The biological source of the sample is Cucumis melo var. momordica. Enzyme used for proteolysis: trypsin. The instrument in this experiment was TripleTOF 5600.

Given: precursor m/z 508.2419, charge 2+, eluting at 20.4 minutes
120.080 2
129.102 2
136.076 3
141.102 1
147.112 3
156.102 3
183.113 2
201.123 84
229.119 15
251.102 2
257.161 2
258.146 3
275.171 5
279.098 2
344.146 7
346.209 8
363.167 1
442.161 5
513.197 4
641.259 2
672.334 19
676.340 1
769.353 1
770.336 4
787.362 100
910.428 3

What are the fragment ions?
129.102 -> y_1-H2O; 136.076 -> Y immonium; 147.112 -> y_1; 201.123 -> a_2; 229.119 -> b_2; 251.102 -> internal DY-CO; 257.161 -> y_2-H2O; 258.146 -> y_2-NH3; 275.171 -> y_2; 279.098 -> internal DY; 344.146 -> b_3; 346.209 -> y_3; 363.167 -> internal YAQ; 442.161 -> internal DYY; 513.197 -> internal DYYA; 672.334 -> y_5; 769.353 -> y_6-H2O; 770.336 -> y_6-NH3; 787.362 -> y_6

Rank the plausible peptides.
DIDYYAQK
Posterior probability: 99%